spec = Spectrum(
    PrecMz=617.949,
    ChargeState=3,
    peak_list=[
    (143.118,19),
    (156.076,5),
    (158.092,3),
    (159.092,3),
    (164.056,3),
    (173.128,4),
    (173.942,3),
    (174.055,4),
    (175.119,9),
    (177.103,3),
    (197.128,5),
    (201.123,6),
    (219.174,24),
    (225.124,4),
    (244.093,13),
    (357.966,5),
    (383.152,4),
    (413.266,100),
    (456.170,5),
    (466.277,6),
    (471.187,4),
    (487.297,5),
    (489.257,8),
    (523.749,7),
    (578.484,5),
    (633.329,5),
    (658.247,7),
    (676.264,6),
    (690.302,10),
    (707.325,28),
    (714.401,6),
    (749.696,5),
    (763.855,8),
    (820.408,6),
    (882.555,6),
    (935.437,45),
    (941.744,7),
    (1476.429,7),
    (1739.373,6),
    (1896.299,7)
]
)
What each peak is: {"175.119": "y1+", "489.257": "y3+", "707.325": "y4+", "820.408": "y5+", "935.437": "y6+", "676.264": "b6+", "158.092": "y1-NH3+", "690.302": "y4-NH3+", "658.247": "b6-H2O+", "159.092": "imm. W"}
Matches: {"MTDQEAIQDLW[Dioxidation]QWR": "weak"}
Observed mass: 1850.825 Da

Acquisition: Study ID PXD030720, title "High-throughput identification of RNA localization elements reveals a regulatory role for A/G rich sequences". Organism: Mus musculus. Recorded for this sample: material: RNA pull-down eluate from differentiated neuronal cell lysate; extract: desthiobiotinylated RNA affinity purification. Protein digestion was performed with trypsin. Data were collected on Q Exactive HF. Fragments with a clear isotope pattern were recalculated as singly charged ions.